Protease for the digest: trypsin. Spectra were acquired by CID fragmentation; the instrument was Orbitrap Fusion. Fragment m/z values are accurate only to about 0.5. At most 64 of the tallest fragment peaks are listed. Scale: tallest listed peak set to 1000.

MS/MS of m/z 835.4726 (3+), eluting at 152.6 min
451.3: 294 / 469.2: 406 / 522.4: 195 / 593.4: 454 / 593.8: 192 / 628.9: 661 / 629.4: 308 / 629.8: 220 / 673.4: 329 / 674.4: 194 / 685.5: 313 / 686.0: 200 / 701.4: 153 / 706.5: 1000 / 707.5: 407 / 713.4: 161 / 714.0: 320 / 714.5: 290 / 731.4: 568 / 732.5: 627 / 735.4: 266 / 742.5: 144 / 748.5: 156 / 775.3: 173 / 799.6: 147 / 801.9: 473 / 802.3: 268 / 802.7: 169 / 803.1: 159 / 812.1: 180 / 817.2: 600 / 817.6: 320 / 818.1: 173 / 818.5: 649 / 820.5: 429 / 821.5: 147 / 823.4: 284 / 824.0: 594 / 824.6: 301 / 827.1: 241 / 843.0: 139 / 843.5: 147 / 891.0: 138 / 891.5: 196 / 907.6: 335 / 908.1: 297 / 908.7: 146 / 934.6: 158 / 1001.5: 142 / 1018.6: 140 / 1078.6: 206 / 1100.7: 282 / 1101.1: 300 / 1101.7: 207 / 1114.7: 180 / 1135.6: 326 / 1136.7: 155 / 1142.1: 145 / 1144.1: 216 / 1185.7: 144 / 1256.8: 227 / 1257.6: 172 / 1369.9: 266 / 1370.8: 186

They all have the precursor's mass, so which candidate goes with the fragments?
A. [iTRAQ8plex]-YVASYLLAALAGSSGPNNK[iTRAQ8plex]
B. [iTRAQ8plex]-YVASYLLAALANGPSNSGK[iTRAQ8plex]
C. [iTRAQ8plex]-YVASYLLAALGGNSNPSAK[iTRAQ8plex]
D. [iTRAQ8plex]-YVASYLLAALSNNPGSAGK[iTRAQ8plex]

Answer: C
Matched ions (b and y): 8 for A, 8 for B, 13 for C and 10 for D.

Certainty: 99%
What each peak is:
m/z 451.3: y1+
m/z 522.4: y2+
m/z 706.5: y4+
m/z 820.5: y5+
m/z 907.6: y6+
m/z 1078.6: y8+
m/z 1135.6: y9+
m/z 1001.5: b6+
m/z 1114.7: b7+
m/z 1185.7: b8+
m/z 1256.8: b9+
m/z 628.9: b9++
m/z 1369.9: b10+
m/z 685.5: b10++
m/z 714.0: b11++
m/z 742.5: b12++
m/z 799.6: b13++
m/z 843.0: b14++
m/z 707.5: y4+ 13C
m/z 821.5: y5+ 13C
m/z 1136.7: y9+ 13C
m/z 1257.6: b9+ 13C
m/z 1370.8: b10+ 13C